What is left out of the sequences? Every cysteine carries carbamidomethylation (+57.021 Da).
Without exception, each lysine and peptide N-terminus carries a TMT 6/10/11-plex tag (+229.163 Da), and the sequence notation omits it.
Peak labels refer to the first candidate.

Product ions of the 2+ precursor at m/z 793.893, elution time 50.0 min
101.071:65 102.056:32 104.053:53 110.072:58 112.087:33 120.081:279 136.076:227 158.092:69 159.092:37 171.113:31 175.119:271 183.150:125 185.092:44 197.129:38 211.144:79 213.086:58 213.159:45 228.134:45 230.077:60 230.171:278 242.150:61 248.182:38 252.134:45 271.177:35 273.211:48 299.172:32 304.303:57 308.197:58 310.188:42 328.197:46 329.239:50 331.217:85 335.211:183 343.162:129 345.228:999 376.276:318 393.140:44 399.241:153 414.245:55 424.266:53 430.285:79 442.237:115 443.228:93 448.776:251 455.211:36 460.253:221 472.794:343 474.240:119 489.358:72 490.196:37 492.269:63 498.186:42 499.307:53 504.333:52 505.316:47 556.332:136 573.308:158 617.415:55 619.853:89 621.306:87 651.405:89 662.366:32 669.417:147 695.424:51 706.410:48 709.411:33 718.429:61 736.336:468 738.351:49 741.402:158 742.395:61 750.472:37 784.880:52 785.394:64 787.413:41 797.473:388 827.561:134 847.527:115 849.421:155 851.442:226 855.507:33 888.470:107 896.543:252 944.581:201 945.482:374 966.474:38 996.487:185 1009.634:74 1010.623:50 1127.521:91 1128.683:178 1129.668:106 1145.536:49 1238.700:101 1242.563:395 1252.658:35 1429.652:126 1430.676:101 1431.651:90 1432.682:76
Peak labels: 102.056 immonium E; 104.053 immonium M; 112.087 immonium R-NH3; 120.081 immonium F; 158.092 y1-NH3; 175.119 y1; 230.171 tag ion; 271.177 y2-NH3; 328.197 y3-NH3; 345.228 y3; 443.228 y4-NH3; 460.253 y4; 492.269 b2; 621.306 b3; 736.336 b4; 738.351 y6; 784.880 precursor-H2O^2; 849.421 b5; 851.442 y7; 966.474 y8; 996.487 b6; 1127.521 b7; 1242.563 b8
Putative peptide: DFEDIFMN(+0.98)GLR
Match probability: 0.99
Runners-up: n/a
Explained intensity: 36% | From protein: Interferon-induced, double-stranded RNA-activated protein kinase (Eif2ak2, Q63184) | Position in protein: 197-207 | Protein's organism: Rattus norvegicus

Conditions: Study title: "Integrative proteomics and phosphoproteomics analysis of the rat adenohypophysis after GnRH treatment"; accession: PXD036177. Derived from Rattus norvegicus. Sample conditions: material: adenohypophysis; multiplexed conditions: negative control and GnRH (gonadorelin) treated. Digestion was done with trypsin. Acquired on Q Exactive HF with HCD.